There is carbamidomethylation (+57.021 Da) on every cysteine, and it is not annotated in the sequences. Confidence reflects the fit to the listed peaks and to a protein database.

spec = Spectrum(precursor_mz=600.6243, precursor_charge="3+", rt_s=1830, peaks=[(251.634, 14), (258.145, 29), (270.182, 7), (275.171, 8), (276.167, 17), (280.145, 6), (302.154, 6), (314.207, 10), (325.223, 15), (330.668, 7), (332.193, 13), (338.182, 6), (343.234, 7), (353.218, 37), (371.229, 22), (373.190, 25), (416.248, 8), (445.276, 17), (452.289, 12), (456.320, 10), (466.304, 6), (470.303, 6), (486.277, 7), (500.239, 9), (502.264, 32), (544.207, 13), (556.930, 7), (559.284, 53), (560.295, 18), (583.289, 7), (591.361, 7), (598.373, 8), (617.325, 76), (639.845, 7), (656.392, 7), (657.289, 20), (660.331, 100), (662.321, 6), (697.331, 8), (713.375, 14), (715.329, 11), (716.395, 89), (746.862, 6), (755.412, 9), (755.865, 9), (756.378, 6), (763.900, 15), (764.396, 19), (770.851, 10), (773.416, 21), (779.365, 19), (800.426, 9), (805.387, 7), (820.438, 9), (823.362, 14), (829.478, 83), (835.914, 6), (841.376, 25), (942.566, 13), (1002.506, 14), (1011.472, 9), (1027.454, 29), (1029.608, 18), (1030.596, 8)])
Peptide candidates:
- LPEGMEPSWLTGPETR [90%]
Calculated monoisotopic mass: 1798.8560 Da
Error: -2.7 ppm
Bonds covered: 7 of 15
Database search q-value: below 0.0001
Source protein: Pentapeptide repeat protein (MXAN_5913, Q1CZX3)
Fragment assignments: 660.331 -> y6, 559.284 -> y5, 502.264 -> y4, 1027.454 -> b9, 841.376 -> b8, 773.416 -> y7, 657.289 -> b6, 276.167 -> y2, 251.634 -> y4++, 823.362 -> b8-H2O, 544.207 -> int(PEGME), 330.668 -> y6++, 280.145 -> y5++
Likely interfering peptide: GLSILVGDIGAGK/2 at m/z 600.35, with 258.145 -> b3, 275.171 -> y3, 332.193 -> y4, 371.229 -> b4, 445.276 -> y5, 617.325 -> y7, 716.395 -> y8, 829.478 -> y9, 942.566 -> y10

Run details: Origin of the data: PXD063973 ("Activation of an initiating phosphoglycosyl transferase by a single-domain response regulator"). Taxonomy: Myxococcus xanthus DK 1622. Recorded for this sample: strain: DK1622 background; material: cells. Proteolysis was carried out with trypsin. Instrument and fragmentation method: Orbitrap Exploris 480, HCD.